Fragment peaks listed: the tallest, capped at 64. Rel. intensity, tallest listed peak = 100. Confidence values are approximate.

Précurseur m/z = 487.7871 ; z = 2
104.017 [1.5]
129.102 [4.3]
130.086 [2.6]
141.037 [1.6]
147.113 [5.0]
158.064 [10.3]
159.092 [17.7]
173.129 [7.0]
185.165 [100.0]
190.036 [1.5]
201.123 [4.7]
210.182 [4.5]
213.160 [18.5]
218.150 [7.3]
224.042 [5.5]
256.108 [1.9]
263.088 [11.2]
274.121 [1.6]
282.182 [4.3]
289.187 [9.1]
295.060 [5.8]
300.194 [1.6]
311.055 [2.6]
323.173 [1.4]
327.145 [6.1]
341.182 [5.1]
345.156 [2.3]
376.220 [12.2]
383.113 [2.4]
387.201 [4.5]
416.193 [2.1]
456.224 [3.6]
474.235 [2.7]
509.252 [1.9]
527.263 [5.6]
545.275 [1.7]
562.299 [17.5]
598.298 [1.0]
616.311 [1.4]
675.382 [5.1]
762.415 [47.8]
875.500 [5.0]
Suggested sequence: VISIWSAAK, very strong, 99%
Modifications: none; Precursor mass error: -0.0 ppm; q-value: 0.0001; Protein match: DNA-directed RNA polymerase subunit beta' (rpoC, P37871); Location: 701-709; Species: Bacillus subtilis; Observed mass: 973.560 Da
Peaks accounted for: 129.102 y1-H2O | 130.086 y1-NH3 | 147.113 y1 | 159.092 immonium W | 185.165 a2 | 201.123 y2-NH3 | 213.160 b2 | 218.150 y2 | 256.108 int. WS-H2O | 274.121 int. WS | 282.182 b3-H2O | 289.187 y3 | 300.194 b3 | 327.145 int. WSA-H2O | 345.156 int. WSA | 376.220 y4 | 387.201 int. SIW | 416.193 int. WSAA | 474.235 int. SIWS | 545.275 y5-NH3 | 562.299 y5 | 675.382 y6 | 762.415 y7 | 875.500 y8

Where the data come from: Taxonomy: Bacillus subtilis subsp. subtilis str. 168. Protease: trypsin. The mass spectrometer used for acquisition was Q Exactive.